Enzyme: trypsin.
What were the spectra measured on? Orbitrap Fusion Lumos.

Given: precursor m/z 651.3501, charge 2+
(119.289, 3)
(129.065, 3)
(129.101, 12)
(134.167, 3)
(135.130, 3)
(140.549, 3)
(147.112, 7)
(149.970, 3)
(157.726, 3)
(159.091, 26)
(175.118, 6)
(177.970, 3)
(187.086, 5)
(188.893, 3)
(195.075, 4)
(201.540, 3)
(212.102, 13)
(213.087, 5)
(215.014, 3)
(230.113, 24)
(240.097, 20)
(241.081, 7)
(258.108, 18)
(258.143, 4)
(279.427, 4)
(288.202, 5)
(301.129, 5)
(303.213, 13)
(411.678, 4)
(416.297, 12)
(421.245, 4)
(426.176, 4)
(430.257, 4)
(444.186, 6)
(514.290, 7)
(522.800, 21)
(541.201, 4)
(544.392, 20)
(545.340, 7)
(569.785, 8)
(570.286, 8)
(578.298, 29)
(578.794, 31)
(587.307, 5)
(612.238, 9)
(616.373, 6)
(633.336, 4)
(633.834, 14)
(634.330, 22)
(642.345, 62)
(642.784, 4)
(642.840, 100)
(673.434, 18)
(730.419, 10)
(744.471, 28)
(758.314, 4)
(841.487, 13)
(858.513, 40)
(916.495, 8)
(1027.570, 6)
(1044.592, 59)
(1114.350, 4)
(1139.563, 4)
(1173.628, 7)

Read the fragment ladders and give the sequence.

Neutral precursor mass: 1300.686 Da, from m/z 651.3501 at charge 2+.

In the y series, reading runs from the C-terminus and begins at water plus a proton (19.018):
y1 147.112: +128.094 = K
y2 303.213: +156.101 = R
y3 416.297: +113.084 = L/I
y4 544.392: +128.095 = K
y5 673.434: +129.042 = E
y6 744.471: +71.037 = A
y7 858.513: +114.042 = N
y8 1044.592: +186.079 = W
y9 1173.628: +129.036 = E
From the last y ion up to MH+: 128.06 = Q

Stepping through the b ions from the N-terminus, beginning from a proton (1.007):
b2 258.108: +257.101 = a gap, perhaps A + W, or C(+57.02) + P, or E + Q
b3 444.186: +186.078 = W
b? 758.314: +314.128 = a gap, perhaps Q + W

The match is the peptide QEWNAEKIRK. Its calculated mass is 1300.689 Da. The masses do not tell L from I, so that choice is not read from the ladders.

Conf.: 99%
Peak identities: 642.840 prec-NH3++ | 642.345 prec-H2O++ | 1044.592 y8 | 858.513 y7 | 578.794 b9++ iso1 | 578.298 b9++ | 744.471 y6 | 159.091 imm. W | 230.113 a2 | 522.800 y8++ | 240.097 b2-H2O | 544.392 y4 | 673.434 y5 | 258.108 b2 | 303.213 y2 | 841.487 y7-NH3 | 416.297 y3 | 129.101 y1-H2O | 612.238 b5-NH3 | 570.286 b9-NH3++ iso1 | 569.785 b9-NH3++ | 147.112 y1 | 514.290 y8-NH3++ | 241.081 b2-NH3 | 1173.628 y9 | 444.186 b3 | 1027.570 y8-NH3 | 301.129 int(WN) | 426.176 b3-H2O | 541.201 b4-NH3 | 258.143 int(EK) | 421.245 y7-NH3++ | 758.314 b6